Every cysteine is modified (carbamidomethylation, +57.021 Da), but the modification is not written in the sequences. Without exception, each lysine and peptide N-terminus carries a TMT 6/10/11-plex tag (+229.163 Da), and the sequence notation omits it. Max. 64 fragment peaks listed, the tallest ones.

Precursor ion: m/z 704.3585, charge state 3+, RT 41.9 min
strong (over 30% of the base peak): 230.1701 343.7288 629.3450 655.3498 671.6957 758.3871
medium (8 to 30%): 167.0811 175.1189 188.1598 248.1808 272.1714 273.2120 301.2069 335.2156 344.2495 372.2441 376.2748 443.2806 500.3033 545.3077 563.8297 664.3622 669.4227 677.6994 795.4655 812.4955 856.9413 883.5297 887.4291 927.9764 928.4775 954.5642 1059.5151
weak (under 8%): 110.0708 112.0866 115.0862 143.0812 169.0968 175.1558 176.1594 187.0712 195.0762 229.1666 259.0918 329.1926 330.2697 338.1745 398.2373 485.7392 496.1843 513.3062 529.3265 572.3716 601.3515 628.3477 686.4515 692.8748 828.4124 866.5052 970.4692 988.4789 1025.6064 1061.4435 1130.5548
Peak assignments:
376.2748 → y(1)
686.4515 → y(4)
343.7288 → y(4)++
301.2069 → b(1)
372.2441 → b(2)
443.2806 → b(3)
500.3033 → b(4)
629.3450 → b(5)
758.3871 → b(6)
887.4291 → b(7)
988.4789 → b(8)
1059.5151 → b(9)
1130.5548 → b(10)
572.3716 → y(3)-NH3
669.4227 → y(4)-NH3
335.2156 → y(4)-NH3++
812.4955 → y(6)-H3PO4
883.5297 → y(7)-H3PO4
954.5642 → y(8)-H3PO4
1025.6064 → y(9)-H3PO4
513.3062 → y(9)-H3PO4++
563.8297 → y(10)-H3PO4++
628.3477 → y(11)-H3PO4++
692.8748 → y(12)-H3PO4++
856.9413 → y(16)-H3PO4++
970.4692 → b(8)-H2O
273.2120 → a(1)
344.2495 → a(2)
601.3515 → a(5)
671.6957 → parent-H3PO4+++
115.0862 → AA-CO internal
143.0812 → AA internal
187.0712 → GE internal
259.0918 → EE internal
112.0866 → Imm-R-NH3
230.1701 → intact tag
Top hit: AAAGEEETAAAGS[+79.9663]PGRK (secure)
Elemental formula: C79[13C]8H146N23[15N]2O33P
Calculated mass: 2110.0462 Da
Error: +3.6 ppm
Share of listed intensity explained: 66%
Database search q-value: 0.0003
Protein match: CREB/ATF bZIP transcription factor (CREBZF, Q9NS37)
Species: Homo sapiens
Residues the ladder does not order: A11-S13, P14-R16

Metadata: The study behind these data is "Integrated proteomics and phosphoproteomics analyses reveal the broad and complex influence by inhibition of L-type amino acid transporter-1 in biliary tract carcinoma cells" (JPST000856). Sample from Homo sapiens. Recorded for this sample: strain: KKU-213; material: biliary tract cancer cells; extract: IMAC phosphopeptide enrichment. Digest: trypsin. Run on Q Exactive.